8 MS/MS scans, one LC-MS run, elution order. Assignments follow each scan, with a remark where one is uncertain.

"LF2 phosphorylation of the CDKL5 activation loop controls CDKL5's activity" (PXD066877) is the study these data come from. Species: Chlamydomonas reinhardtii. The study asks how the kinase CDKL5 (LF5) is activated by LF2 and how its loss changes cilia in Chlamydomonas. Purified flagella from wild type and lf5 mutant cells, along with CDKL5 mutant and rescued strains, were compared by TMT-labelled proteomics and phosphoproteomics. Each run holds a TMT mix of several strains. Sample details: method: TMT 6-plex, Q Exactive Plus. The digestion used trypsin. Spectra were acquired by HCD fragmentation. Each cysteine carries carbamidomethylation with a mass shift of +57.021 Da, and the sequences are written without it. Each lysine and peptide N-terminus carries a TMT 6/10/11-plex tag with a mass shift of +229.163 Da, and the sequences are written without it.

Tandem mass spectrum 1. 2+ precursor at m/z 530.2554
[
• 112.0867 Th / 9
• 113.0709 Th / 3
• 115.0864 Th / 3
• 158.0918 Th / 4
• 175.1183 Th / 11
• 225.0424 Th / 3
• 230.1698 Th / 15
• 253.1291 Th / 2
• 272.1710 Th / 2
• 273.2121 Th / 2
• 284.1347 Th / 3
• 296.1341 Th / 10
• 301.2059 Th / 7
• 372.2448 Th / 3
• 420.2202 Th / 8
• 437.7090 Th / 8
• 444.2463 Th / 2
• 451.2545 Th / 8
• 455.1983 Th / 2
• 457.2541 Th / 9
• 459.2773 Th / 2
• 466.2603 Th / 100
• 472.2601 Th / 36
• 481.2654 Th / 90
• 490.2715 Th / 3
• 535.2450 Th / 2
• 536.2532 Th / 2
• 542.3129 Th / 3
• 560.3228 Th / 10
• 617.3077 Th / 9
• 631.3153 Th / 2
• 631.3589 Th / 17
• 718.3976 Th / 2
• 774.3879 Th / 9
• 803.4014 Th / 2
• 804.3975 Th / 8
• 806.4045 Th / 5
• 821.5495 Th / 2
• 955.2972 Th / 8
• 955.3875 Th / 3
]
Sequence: AASTASS[Phospho]R
Confidence: 90%
Other possibilities: AASTAS[Phospho]SR [10%]
Modifications: phosphorylation on S7 | Precursor mass error: +0.2 ppm | Share of listed intensity explained: 41% | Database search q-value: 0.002 | Protein's organism: Chlamydomonas reinhardtii
Fragment matches for the first candidate:
[
• 112.0867 Th / 9 (imm R-17)
• 113.0709 Th / 3 (?)
• 115.0864 Th / 3 (?)
• 158.0918 Th / 4 (y1-17)
• 175.1183 Th / 11 (y1)
• 225.0424 Th / 3 (?)
• 230.1698 Th / 15 (whole tag)
• 253.1291 Th / 2 (?)
• 272.1710 Th / 2 (?)
• 273.2121 Th / 2 (a1)
• 284.1347 Th / 3 (?)
• 296.1341 Th / 10 (?)
• 301.2059 Th / 7 (b1)
• 372.2448 Th / 3 (b2)
• 420.2202 Th / 8 (?)
• 437.7090 Th / 8 (?)
• 444.2463 Th / 2 (?)
• 451.2545 Th / 8 (?)
• 455.1983 Th / 2 (?)
• 457.2541 Th / 9 (?)
• 459.2773 Th / 2 (b3)
• 466.2603 Th / 100 (?)
• 472.2601 Th / 36 (?)
• 481.2654 Th / 90 (prec-98^2+)
• 490.2715 Th / 3 (?)
• 535.2450 Th / 2 (?)
• 536.2532 Th / 2 (?)
• 542.3129 Th / 3 (b4-18)
• 560.3228 Th / 10 (b4)
• 617.3077 Th / 9 (?)
• 631.3153 Th / 2 (?)
• 631.3589 Th / 17 (b5)
• 718.3976 Th / 2 (b6)
• 774.3879 Th / 9 (?)
• 803.4014 Th / 2 (?)
• 804.3975 Th / 8 (?)
• 806.4045 Th / 5 (?)
• 821.5495 Th / 2 (?)
• 955.2972 Th / 8 (?)
• 955.3875 Th / 3 (?)
]

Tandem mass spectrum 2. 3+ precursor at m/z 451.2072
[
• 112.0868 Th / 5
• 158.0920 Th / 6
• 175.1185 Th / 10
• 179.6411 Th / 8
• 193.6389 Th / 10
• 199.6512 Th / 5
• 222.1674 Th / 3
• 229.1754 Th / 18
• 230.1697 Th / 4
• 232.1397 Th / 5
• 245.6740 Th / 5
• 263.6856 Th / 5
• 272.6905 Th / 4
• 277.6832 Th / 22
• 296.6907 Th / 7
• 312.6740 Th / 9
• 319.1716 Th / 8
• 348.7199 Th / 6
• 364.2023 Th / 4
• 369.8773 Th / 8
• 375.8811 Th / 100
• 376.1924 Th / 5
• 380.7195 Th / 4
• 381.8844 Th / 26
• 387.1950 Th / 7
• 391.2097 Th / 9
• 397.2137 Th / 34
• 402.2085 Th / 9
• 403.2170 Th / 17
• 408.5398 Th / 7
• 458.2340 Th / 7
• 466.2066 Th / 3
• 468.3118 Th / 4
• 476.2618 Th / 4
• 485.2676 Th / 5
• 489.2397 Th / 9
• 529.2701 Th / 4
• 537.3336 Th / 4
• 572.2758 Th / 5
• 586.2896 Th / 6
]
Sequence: RVS[Phospho]M[Oxidation]SM[Oxidation]SGR
Confidence: 90%
Other possibilities: RVSM[Oxidation]S[Phospho]M[Oxidation]SGR [5%]
Modifications: phosphorylation on S3, oxidation on M4 and oxidation on M6 | Precursor mass error: +0.7 ppm | Share of listed intensity explained: 23% | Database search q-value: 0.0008 | Protein's organism: Chlamydomonas reinhardtii
Fragment matches for the first candidate:
[
• 112.0868 Th / 5 (imm R-17)
• 158.0920 Th / 6 (y1-17)
• 175.1185 Th / 10 (y1)
• 179.6411 Th / 8 (?)
• 193.6389 Th / 10 (b1^2+)
• 199.6512 Th / 5 (?)
• 222.1674 Th / 3 (?)
• 229.1754 Th / 18 (?)
• 230.1697 Th / 4 (whole tag)
• 232.1397 Th / 5 (y2)
• 245.6740 Th / 5 (?)
• 263.6856 Th / 5 (?)
• 272.6905 Th / 4 (?)
• 277.6832 Th / 22 (b3-98^2+)
• 296.6907 Th / 7 (?)
• 312.6740 Th / 9 (?)
• 319.1716 Th / 8 (y3)
• 348.7199 Th / 6 (?)
• 364.2023 Th / 4 (?)
• 369.8773 Th / 8 (?)
• 375.8811 Th / 100 (?)
• 376.1924 Th / 5 (?)
• 380.7195 Th / 4 (?)
• 381.8844 Th / 26 (?)
• 387.1950 Th / 7 (?)
• 391.2097 Th / 9 (?)
• 397.2137 Th / 34 (?)
• 402.2085 Th / 9 (y4-64)
• 403.2170 Th / 17 (?)
• 408.5398 Th / 7 (?)
• 458.2340 Th / 7 (?)
• 466.2066 Th / 3 (y4)
• 468.3118 Th / 4 (b2-17)
• 476.2618 Th / 4 (?)
• 485.2676 Th / 5 (?)
• 489.2397 Th / 9 (y5-64)
• 529.2701 Th / 4 (?)
• 537.3336 Th / 4 (?)
• 572.2758 Th / 5 (?)
• 586.2896 Th / 6 (?)
]

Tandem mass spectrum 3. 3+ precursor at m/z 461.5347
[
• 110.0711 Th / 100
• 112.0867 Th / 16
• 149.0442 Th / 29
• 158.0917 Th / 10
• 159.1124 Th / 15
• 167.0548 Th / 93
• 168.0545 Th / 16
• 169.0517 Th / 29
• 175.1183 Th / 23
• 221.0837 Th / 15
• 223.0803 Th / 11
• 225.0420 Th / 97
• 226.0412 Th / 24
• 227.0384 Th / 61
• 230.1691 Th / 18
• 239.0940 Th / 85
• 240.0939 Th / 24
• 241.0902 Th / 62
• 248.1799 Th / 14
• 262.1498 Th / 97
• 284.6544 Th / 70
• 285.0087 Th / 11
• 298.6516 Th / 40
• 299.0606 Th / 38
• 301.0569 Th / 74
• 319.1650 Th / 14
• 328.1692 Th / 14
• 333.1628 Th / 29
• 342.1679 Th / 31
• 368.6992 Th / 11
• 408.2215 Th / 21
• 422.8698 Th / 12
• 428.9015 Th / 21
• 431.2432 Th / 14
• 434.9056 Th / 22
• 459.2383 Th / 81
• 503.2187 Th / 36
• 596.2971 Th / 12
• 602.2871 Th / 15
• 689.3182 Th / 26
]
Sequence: DGGHSVGS[Phospho]DSR
Confidence: 98%
Modifications: phosphorylation on S8 | Precursor mass error: -0.3 ppm | Share of listed intensity explained: 38% | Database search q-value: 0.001 | Protein's organism: Chlamydomonas reinhardtii
Fragment matches:
[
• 110.0711 Th / 100 (imm H)
• 112.0867 Th / 16 (imm R-17)
• 149.0442 Th / 29 (?)
• 158.0917 Th / 10 (y1-17)
• 159.1124 Th / 15 (?)
• 167.0548 Th / 93 (?)
• 168.0545 Th / 16 (?)
• 169.0517 Th / 29 (?)
• 175.1183 Th / 23 (y1)
• 221.0837 Th / 15 (?)
• 223.0803 Th / 11 (?)
• 225.0420 Th / 97 (?)
• 226.0412 Th / 24 (?)
• 227.0384 Th / 61 (?)
• 230.1691 Th / 18 (whole tag)
• 239.0940 Th / 85 (?)
• 240.0939 Th / 24 (?)
• 241.0902 Th / 62 (?)
• 248.1799 Th / 14 (?)
• 262.1498 Th / 97 (y2)
• 284.6544 Th / 70 (?)
• 285.0087 Th / 11 (?)
• 298.6516 Th / 40 (b4^2+)
• 299.0606 Th / 38 (?)
• 301.0569 Th / 74 (?)
• 319.1650 Th / 14 (?)
• 328.1692 Th / 14 (?)
• 333.1628 Th / 29 (b5-18^2+)
• 342.1679 Th / 31 (b5^2+)
• 368.6992 Th / 11 (?)
• 408.2215 Th / 21 (?)
• 422.8698 Th / 12 (?)
• 428.9015 Th / 21 (?)
• 431.2432 Th / 14 (a3)
• 434.9056 Th / 22 (?)
• 459.2383 Th / 81 (b3)
• 503.2187 Th / 36 (y5-98)
• 596.2971 Th / 12 (b4)
• 602.2871 Th / 15 (y6-98)
• 689.3182 Th / 26 (y7-98)
]

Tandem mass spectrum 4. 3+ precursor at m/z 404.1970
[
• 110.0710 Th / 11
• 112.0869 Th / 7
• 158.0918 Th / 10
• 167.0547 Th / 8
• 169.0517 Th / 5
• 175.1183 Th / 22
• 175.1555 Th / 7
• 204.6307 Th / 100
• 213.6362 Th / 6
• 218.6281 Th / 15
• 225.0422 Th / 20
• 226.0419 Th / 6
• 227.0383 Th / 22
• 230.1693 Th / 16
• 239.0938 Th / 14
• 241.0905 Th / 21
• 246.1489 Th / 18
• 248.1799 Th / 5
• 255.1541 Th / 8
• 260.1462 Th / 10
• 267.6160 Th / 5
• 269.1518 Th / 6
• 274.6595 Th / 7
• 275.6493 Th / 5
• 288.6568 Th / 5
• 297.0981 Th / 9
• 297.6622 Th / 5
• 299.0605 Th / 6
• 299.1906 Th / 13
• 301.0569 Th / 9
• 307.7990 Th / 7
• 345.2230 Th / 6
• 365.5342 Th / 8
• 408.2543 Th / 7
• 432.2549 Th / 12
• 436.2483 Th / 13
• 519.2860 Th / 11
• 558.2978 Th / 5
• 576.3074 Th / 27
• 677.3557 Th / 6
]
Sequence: S[Phospho]HTGSSGLR
Confidence: 99%
Modifications: phosphorylation on S1 | Precursor mass error: -1.2 ppm | Share of listed intensity explained: 38% | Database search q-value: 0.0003 | Protein's organism: Chlamydomonas reinhardtii
Fragment matches:
[
• 110.0710 Th / 11 (imm H)
• 112.0869 Th / 7 (imm R-17)
• 158.0918 Th / 10 (y1-17)
• 167.0547 Th / 8 (?)
• 169.0517 Th / 5 (?)
• 175.1183 Th / 22 (y1)
• 175.1555 Th / 7 (?)
• 204.6307 Th / 100 (?)
• 213.6362 Th / 6 (?)
• 218.6281 Th / 15 (b2-98^2+)
• 225.0422 Th / 20 (?)
• 226.0419 Th / 6 (?)
• 227.0383 Th / 22 (?)
• 230.1693 Th / 16 (whole tag)
• 239.0938 Th / 14 (?)
• 241.0905 Th / 21 (?)
• 246.1489 Th / 18 (?)
• 248.1799 Th / 5 (?)
• 255.1541 Th / 8 (?)
• 260.1462 Th / 10 (y5^2+)
• 267.6160 Th / 5 (b2^2+)
• 269.1518 Th / 6 (b3-98^2+)
• 274.6595 Th / 7 (?)
• 275.6493 Th / 5 (?)
• 288.6568 Th / 5 (y6^2+)
• 297.0981 Th / 9 (?)
• 297.6622 Th / 5 (b4-98^2+)
• 299.0605 Th / 6 (?)
• 299.1906 Th / 13 (?)
• 301.0569 Th / 9 (?)
• 307.7990 Th / 7 (?)
• 345.2230 Th / 6 (y3)
• 365.5342 Th / 8 (?)
• 408.2543 Th / 7 (?)
• 432.2549 Th / 12 (y4)
• 436.2483 Th / 13 (b2-98)
• 519.2860 Th / 11 (y5)
• 558.2978 Th / 5 (y6-18)
• 576.3074 Th / 27 (y6)
• 677.3557 Th / 6 (y7)
]

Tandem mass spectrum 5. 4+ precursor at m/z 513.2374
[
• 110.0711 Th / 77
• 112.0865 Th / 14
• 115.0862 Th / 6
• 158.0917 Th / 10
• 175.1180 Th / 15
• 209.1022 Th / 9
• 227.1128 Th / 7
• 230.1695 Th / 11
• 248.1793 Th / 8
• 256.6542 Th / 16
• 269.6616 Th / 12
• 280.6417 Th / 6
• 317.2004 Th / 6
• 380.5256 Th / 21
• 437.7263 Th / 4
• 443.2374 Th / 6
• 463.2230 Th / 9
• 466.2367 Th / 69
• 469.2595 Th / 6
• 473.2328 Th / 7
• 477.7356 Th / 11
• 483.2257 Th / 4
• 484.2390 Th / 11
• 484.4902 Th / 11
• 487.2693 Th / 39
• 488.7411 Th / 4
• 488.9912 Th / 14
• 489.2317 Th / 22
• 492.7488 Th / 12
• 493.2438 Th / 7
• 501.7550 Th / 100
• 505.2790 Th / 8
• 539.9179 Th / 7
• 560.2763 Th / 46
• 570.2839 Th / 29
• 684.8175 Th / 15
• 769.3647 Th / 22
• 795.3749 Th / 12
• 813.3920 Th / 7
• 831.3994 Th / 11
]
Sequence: STS[Phospho]PGGDHAGASRPGSSGR
Confidence: 75%
Other possibilities: ST[Phospho]SPGGDHAGASRPGSSGR [25%]
Protein's organism: Chlamydomonas reinhardtii
Fragment matches for the first candidate:
[
• 110.0711 Th / 77 (imm H)
• 112.0865 Th / 14 (imm R-17)
• 115.0862 Th / 6 (?)
• 158.0917 Th / 10 (y1-17)
• 175.1180 Th / 15 (y1)
• 209.1022 Th / 9 (internal HA)
• 227.1128 Th / 7 (?)
• 230.1695 Th / 11 (whole tag)
• 248.1793 Th / 8 (?)
• 256.6542 Th / 16 (?)
• 269.6616 Th / 12 (?)
• 280.6417 Th / 6 (y6^2+)
• 317.2004 Th / 6 (b1)
• 380.5256 Th / 21 (y12^3+)
• 437.7263 Th / 4 (y9^2+)
• 443.2374 Th / 6 (?)
• 463.2230 Th / 9 (y5)
• 466.2367 Th / 69 (y10^2+)
• 469.2595 Th / 6 (?)
• 473.2328 Th / 7 (?)
• 477.7356 Th / 11 (?)
• 483.2257 Th / 4 (?)
• 484.2390 Th / 11 (?)
• 484.4902 Th / 11 (?)
• 487.2693 Th / 39 (b3-98)
• 488.7411 Th / 4 (prec-98^4+)
• 488.9912 Th / 14 (?)
• 489.2317 Th / 22 (y16^3+)
• 492.7488 Th / 12 (y11-18^2+)
• 493.2438 Th / 7 (y11-17^2+)
• 501.7550 Th / 100 (y11^2+)
• 505.2790 Th / 8 (?)
• 539.9179 Th / 7 (?)
• 560.2763 Th / 46 (y6)
• 570.2839 Th / 29 (y12^2+)
• 684.8175 Th / 15 (y15^2+)
• 769.3647 Th / 22 (?)
• 795.3749 Th / 12 (?)
• 813.3920 Th / 7 (b7-98)
• 831.3994 Th / 11 (?)
]

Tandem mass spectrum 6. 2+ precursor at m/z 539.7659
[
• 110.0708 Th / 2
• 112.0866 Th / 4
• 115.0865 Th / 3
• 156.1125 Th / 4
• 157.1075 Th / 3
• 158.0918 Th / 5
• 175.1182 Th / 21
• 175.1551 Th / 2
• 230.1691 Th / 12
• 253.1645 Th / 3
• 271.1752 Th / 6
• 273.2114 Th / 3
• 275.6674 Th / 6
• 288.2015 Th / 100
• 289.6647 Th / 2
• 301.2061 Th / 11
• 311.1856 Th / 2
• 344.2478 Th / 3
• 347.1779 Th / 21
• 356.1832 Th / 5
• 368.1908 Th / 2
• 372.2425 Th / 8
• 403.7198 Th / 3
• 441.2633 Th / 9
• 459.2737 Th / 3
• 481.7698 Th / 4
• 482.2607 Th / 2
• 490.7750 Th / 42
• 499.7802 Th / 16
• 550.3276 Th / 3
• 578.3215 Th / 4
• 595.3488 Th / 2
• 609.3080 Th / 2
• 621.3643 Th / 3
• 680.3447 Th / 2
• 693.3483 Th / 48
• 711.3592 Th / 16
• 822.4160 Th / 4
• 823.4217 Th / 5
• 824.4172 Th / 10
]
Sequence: AAS[Phospho]HDLR
Confidence: 99%
Modifications: phosphorylation on S3 | Precursor mass error: +0.1 ppm | Share of listed intensity explained: 77% | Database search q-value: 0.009 | Protein's organism: Chlamydomonas reinhardtii
Fragment matches:
[
• 110.0708 Th / 2 (imm H)
• 112.0866 Th / 4 (imm R-17)
• 115.0865 Th / 3 (?)
• 156.1125 Th / 4 (?)
• 157.1075 Th / 3 (y1-18)
• 158.0918 Th / 5 (y1-17)
• 175.1182 Th / 21 (y1)
• 175.1551 Th / 2 (?)
• 230.1691 Th / 12 (whole tag)
• 253.1645 Th / 3 (?)
• 271.1752 Th / 6 (y2-17)
• 273.2114 Th / 3 (a1)
• 275.6674 Th / 6 (?)
• 288.2015 Th / 100 (y2)
• 289.6647 Th / 2 (b4-98^2+)
• 301.2061 Th / 11 (b1)
• 311.1856 Th / 2 (?)
• 344.2478 Th / 3 (a2)
• 347.1779 Th / 21 (b5-98^2+)
• 356.1832 Th / 5 (?)
• 368.1908 Th / 2 (?)
• 372.2425 Th / 8 (b2)
• 403.7198 Th / 3 (b6-98^2+)
• 441.2633 Th / 9 (b3-98)
• 459.2737 Th / 3 (?)
• 481.7698 Th / 4 (?)
• 482.2607 Th / 2 (?)
• 490.7750 Th / 42 (prec-98^2+)
• 499.7802 Th / 16 (?)
• 550.3276 Th / 3 (?)
• 578.3215 Th / 4 (b4-98)
• 595.3488 Th / 2 (?)
• 609.3080 Th / 2 (y5-98)
• 621.3643 Th / 3 (?)
• 680.3447 Th / 2 (y6-98)
• 693.3483 Th / 48 (b5-98)
• 711.3592 Th / 16 (?)
• 822.4160 Th / 4 (?)
• 823.4217 Th / 5 (?)
• 824.4172 Th / 10 (?)
]

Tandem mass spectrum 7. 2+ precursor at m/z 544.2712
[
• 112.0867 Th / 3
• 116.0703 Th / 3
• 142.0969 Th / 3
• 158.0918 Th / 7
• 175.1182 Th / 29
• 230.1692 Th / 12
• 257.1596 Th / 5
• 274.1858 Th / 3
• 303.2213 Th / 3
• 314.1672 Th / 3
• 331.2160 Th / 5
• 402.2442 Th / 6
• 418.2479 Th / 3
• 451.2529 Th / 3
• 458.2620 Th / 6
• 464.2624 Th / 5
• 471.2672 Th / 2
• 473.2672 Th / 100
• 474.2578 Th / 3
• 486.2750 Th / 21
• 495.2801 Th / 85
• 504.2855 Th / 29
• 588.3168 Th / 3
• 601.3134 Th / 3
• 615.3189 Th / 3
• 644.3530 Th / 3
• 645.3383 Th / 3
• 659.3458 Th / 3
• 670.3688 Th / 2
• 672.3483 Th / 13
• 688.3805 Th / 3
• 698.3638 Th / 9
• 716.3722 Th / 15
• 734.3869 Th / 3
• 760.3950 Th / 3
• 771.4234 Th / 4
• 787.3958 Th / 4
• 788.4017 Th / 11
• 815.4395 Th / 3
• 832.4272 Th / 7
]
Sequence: TSTS[Phospho]GAVR
Confidence: 85%
Other possibilities: TST[Phospho]SGAVR [10%]
Modifications: phosphorylation on S4 | Precursor mass error: +0.5 ppm | Share of listed intensity explained: 44% | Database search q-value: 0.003 | Protein's organism: Chlamydomonas reinhardtii
Fragment matches for the first candidate:
[
• 112.0867 Th / 3 (imm R-17)
• 116.0703 Th / 3 (?)
• 142.0969 Th / 3 (?)
• 158.0918 Th / 7 (y1-17)
• 175.1182 Th / 29 (y1)
• 230.1692 Th / 12 (whole tag)
• 257.1596 Th / 5 (y2-17)
• 274.1858 Th / 3 (y2)
• 303.2213 Th / 3 (a1)
• 314.1672 Th / 3 (?)
• 331.2160 Th / 5 (b1)
• 402.2442 Th / 6 (y4)
• 418.2479 Th / 3 (b2)
• 451.2529 Th / 3 (?)
• 458.2620 Th / 6 (?)
• 464.2624 Th / 5 (?)
• 471.2672 Th / 2 (y5-98)
• 473.2672 Th / 100 (?)
• 474.2578 Th / 3 (?)
• 486.2750 Th / 21 (?)
• 495.2801 Th / 85 (prec-98^2+)
• 504.2855 Th / 29 (?)
• 588.3168 Th / 3 (b4-98)
• 601.3134 Th / 3 (?)
• 615.3189 Th / 3 (?)
• 644.3530 Th / 3 (?)
• 645.3383 Th / 3 (b5-98)
• 659.3458 Th / 3 (y7-98)
• 670.3688 Th / 2 (?)
• 672.3483 Th / 13 (?)
• 688.3805 Th / 3 (?)
• 698.3638 Th / 9 (?)
• 716.3722 Th / 15 (b6-98)
• 734.3869 Th / 3 (?)
• 760.3950 Th / 3 (?)
• 771.4234 Th / 4 (?)
• 787.3958 Th / 4 (?)
• 788.4017 Th / 11 (?)
• 815.4395 Th / 3 (b7-98)
• 832.4272 Th / 7 (?)
]

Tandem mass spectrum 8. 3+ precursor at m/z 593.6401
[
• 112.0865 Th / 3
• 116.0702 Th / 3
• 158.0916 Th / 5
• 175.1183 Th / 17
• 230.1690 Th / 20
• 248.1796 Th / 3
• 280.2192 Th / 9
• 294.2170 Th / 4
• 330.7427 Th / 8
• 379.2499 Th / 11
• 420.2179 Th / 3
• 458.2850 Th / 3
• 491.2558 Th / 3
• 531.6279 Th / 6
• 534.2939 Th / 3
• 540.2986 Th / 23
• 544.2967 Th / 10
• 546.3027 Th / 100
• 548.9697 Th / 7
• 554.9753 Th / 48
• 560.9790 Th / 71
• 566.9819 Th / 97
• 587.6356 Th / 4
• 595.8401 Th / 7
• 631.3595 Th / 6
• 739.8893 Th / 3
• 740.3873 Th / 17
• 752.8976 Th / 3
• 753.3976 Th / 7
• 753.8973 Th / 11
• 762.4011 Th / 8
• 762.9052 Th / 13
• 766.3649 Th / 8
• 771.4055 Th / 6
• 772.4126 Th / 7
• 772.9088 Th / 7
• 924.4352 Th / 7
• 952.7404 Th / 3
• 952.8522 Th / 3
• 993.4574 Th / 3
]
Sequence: KTS[Phospho]GTSTSATGSR
Confidence: 85%
Other possibilities: KT[Phospho]SGTSTSATGSR [15%]
Modifications: phosphorylation on S3 | Precursor mass error: +0.4 ppm | Share of listed intensity explained: 30% | Protein's organism: Chlamydomonas reinhardtii
Fragment matches for the first candidate:
[
• 112.0865 Th / 3 (imm R-17)
• 116.0702 Th / 3 (?)
• 158.0916 Th / 5 (y1-17)
• 175.1183 Th / 17 (y1)
• 230.1690 Th / 20 (whole tag)
• 248.1796 Th / 3 (?)
• 280.2192 Th / 9 (?)
• 294.2170 Th / 4 (b1^2+)
• 330.7427 Th / 8 (?)
• 379.2499 Th / 11 (b3-98^2+)
• 420.2179 Th / 3 (y4)
• 458.2850 Th / 3 (b5-98^2+)
• 491.2558 Th / 3 (y5)
• 531.6279 Th / 6 (?)
• 534.2939 Th / 3 (?)
• 540.2986 Th / 23 (?)
• 544.2967 Th / 10 (?)
• 546.3027 Th / 100 (?)
• 548.9697 Th / 7 (?)
• 554.9753 Th / 48 (?)
• 560.9790 Th / 71 (prec-98^3+)
• 566.9819 Th / 97 (?)
• 587.6356 Th / 4 (prec-18^3+)
• 595.8401 Th / 7 (b8-98^2+)
• 631.3595 Th / 6 (b9-98^2+)
• 739.8893 Th / 3 (?)
• 740.3873 Th / 17 (?)
• 752.8976 Th / 3 (?)
• 753.3976 Th / 7 (?)
• 753.8973 Th / 11 (?)
• 762.4011 Th / 8 (?)
• 762.9052 Th / 13 (?)
• 766.3649 Th / 8 (y8)
• 771.4055 Th / 6 (?)
• 772.4126 Th / 7 (?)
• 772.9088 Th / 7 (?)
• 924.4352 Th / 7 (y10)
• 952.7404 Th / 3 (?)
• 952.8522 Th / 3 (?)
• 993.4574 Th / 3 (y11-98)
]